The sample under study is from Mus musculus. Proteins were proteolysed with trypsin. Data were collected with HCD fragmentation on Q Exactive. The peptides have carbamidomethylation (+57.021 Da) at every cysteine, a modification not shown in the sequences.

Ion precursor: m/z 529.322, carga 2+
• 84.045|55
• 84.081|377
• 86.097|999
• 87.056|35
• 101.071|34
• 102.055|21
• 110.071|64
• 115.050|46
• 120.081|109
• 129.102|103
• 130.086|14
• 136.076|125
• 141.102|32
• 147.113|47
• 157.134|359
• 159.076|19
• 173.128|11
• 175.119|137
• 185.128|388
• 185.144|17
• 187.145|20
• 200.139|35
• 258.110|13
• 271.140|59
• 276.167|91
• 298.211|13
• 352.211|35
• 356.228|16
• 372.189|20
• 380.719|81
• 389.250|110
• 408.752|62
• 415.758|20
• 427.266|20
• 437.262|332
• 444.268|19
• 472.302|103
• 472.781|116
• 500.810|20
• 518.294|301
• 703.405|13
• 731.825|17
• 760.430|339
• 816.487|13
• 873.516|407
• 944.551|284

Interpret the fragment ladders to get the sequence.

The precursor is at m/z 529.322, its charge is 2+, and its neutral mass is 1056.629 Da.

Here is the y series, read from the C-terminus and starting from water plus a proton (19.018):
y1 175.119: +156.101 = R
y2 276.167: +101.048 = T
y3 389.250: +113.083 = L/I
y4 518.294: +129.044 = E
y? 760.430: +242.136 = a gap that could be E + L/I, or K + N
y? 873.516: +113.086 = L/I
y? 944.551: +71.035 = A
From: last y ion; to: whole peptide (MH+); difference: 113.09 = L/I

b ions read from the N-terminal end; the starting point is a proton (1.007):
b2 185.128: +184.121 = a gap that could be A + L/I
b3 298.211: +113.083 = L/I

Reading, N- to C-terminus: LAL[gap 242.136]ELTR (unresolved stretches are given as masses). Mass does not tell L from I, so L stands for either.

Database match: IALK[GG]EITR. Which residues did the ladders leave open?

K[GG] weighs 242.138, for the gap of 242.136.
Its calculated mass is 1056.629 Da, and the precursor gives 1056.629.

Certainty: confident, 99%
Annotation: imm. E-H2O = 84.045; imm. L/I = 86.097; imm. E = 102.055; a2 = 157.134; y1 = 175.119; b2 = 185.128; y2 = 276.167; b3 = 298.211; LK[GG] internal = 356.228; K[GG]E internal = 372.189; y5^2+ = 380.719; y3 = 389.250; ALK[GG] internal = 427.266; y6^2+ = 437.262; y7^2+ = 472.781; y4 = 518.294; y5 = 760.430; y6 = 873.516; y7 = 944.551